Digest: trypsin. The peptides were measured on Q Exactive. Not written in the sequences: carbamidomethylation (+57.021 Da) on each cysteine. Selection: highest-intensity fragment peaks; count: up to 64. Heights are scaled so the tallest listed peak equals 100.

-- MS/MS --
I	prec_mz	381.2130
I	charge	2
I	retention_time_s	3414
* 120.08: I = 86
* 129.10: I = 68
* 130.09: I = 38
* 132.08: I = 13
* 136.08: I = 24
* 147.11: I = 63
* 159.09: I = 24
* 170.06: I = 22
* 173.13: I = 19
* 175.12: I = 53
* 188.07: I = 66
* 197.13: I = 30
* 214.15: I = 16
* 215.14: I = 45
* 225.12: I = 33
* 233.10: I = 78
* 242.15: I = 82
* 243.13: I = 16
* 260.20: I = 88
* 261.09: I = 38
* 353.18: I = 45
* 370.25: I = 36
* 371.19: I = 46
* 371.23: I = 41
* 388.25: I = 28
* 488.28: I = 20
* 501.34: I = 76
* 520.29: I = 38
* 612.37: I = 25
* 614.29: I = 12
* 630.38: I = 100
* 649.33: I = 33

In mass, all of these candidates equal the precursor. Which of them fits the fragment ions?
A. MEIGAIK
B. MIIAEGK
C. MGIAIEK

A = MEIGAIK.

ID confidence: 99%
Labelled peaks:
mz,ion
129.10,y1-H2O
130.09,y1-NH3
147.11,y1
233.10,a2
242.15,internal-IGA
260.20,y2
261.09,b2
370.25,y4-H2O
371.19,internal-EIGA
371.23,y4-NH3
388.25,y4
501.34,y5
612.37,y6-H2O
630.38,y6